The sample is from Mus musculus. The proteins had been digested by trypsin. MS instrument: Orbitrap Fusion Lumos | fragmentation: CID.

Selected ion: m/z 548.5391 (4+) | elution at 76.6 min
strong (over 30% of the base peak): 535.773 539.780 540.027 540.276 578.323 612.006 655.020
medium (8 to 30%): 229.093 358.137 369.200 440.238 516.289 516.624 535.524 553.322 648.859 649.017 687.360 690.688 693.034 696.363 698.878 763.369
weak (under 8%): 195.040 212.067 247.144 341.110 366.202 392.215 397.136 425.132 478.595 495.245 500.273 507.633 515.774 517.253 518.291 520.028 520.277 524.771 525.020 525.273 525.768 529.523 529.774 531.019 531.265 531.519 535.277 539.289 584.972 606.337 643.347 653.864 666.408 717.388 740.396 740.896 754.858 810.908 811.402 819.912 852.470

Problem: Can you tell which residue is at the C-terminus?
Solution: It is arginine (R).

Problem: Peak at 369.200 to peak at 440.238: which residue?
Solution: The step is 71.038; alanine (A) has residue mass 71.037 and matches it.

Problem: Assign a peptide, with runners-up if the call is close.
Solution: {"NNETSVIHSLPFGELLAGHR": "high, 99%"}

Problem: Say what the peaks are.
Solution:
* 369.200 = y3+
* 440.238 = y4+
* 553.322 = y5+
* 666.408 = y6+
* 852.470 = y8+
* 500.273 = y9++
* 366.202 = y10+++
* 648.859 = y12++
* 717.388 = y13++
* 478.595 = y13+++
* 516.289 = y14+++
* 578.323 = y16+++
* 612.006 = y17+++
* 655.020 = y18+++
* 693.034 = y19+++
* 520.028 = y19++++
* 229.093 = b2+
* 358.137 = b3+
* 763.369 = b14++
* 819.912 = b15++
* 212.067 = b2-NH3+
* 341.110 = b3-NH3+
* 754.858 = b14-NH3++
* 810.908 = b15-H2O++
* 811.402 = b15-NH3++
* 516.624 = y14+++ 13C
* 520.277 = y19++++ 13C